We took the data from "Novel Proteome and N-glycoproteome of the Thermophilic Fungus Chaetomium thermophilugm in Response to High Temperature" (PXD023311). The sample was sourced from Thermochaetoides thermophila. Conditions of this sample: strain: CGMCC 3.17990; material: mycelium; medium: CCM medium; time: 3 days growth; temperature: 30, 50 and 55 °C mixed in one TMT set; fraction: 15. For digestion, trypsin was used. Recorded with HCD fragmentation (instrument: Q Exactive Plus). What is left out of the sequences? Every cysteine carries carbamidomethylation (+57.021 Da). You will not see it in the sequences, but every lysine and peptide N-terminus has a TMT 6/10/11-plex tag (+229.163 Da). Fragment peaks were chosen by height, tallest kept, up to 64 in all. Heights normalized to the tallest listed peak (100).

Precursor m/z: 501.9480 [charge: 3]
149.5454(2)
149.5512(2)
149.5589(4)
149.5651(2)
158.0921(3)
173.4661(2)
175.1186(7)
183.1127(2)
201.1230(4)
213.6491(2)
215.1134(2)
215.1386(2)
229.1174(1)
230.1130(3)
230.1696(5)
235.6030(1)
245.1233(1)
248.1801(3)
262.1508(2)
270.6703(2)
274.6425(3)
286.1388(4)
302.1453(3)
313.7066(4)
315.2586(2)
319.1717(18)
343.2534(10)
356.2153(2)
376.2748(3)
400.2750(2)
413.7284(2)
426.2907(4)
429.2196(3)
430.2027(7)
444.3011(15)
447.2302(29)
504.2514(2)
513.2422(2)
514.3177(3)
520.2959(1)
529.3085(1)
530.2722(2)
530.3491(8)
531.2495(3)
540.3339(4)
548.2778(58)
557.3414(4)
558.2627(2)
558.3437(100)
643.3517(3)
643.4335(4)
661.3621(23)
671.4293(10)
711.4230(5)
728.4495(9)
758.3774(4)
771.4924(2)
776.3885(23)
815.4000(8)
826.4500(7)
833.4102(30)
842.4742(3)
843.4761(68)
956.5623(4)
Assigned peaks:
mz,ion
158.0921,y1-17
175.1186,y1
201.1230,DL-28 internal
215.1134,y4-18^2
215.1386,LT internal
229.1174,DL internal
230.1130,TQ internal
230.1696,whole tag
245.1233,y2-17
262.1508,y2
274.6425,y5^2
286.1388,LGD internal
302.1453,y3-17
315.2586,a1
319.1717,y3
343.2534,b1
426.2907,b2-18
429.2196,y4-18
430.2027,y4-17
444.3011,b2
447.2302,y4
530.2722,y5-18
530.3491,a3
531.2495,y5-17
540.3339,b3-18
548.2778,y5
558.3437,b3
643.3517,y6-18
643.4335,a4
661.3621,y6
671.4293,b4
711.4230,b5-17
728.4495,b5
758.3774,y7-18
776.3885,y7
815.4000,y8-18
826.4500,b6-17
833.4102,y8
843.4761,b6
956.5623,b7
Suggested sequence: LTNLGDLTQGSR 0.99
Modifications: only the fixed ones | Chemical formula: C60[13C]4H111N18[15N]O22 | Precursor mass error: -2.3 ppm | Backbone bonds with an ion: 11 of 11 | Protein: Riboflavin synthase (CTHT_0052740, G0SDR7) | Measured neutral mass: 1502.822 Da